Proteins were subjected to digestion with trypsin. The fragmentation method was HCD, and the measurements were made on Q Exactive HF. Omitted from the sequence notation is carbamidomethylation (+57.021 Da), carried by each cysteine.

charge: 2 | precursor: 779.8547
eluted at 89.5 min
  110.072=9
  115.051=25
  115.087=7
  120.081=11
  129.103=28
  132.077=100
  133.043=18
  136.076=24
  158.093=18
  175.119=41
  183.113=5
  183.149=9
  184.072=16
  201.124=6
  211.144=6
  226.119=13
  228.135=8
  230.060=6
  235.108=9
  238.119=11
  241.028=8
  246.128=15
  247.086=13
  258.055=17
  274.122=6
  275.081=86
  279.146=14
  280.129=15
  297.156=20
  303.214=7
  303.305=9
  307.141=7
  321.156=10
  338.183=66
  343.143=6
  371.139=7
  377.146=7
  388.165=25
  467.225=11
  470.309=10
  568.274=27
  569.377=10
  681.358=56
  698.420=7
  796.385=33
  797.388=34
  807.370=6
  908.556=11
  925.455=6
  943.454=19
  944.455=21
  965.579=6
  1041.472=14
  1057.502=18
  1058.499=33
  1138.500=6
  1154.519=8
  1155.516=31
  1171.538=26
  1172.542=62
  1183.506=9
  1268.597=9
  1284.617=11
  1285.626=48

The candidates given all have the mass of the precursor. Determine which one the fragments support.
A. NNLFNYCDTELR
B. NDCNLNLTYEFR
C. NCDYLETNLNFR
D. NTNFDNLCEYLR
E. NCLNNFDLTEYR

E = NCLNNFDLTEYR. The b and y ions that match come to 1 for A, 1 for B, 3 for C, 1 for D and 12 for E.

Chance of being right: 99%
Peak assignments: 175.119 [y1], 338.183 [y2], 467.225 [y3], 568.274 [y4], 681.358 [y5], 796.385 [y6], 943.454 [y7], 1057.502 [y8], 1171.538 [y9], 1284.617 [y10], 275.081 [b2], 388.165 [b3], 158.093 [y1-NH3], 321.156 [y2-NH3], 1154.519 [y9-NH3], 258.055 [b2-NH3], 371.139 [b3-NH3], 247.086 [a2], 228.135 [LN internal], 246.128 [CL-CO internal], 274.122 [CL internal], 377.146 [NFD internal], 120.081 [immonium F], 133.043 [immonium C(cam)], 136.076 [immonium Y], 797.388 [y6 iso1], 944.455 [y7 iso1]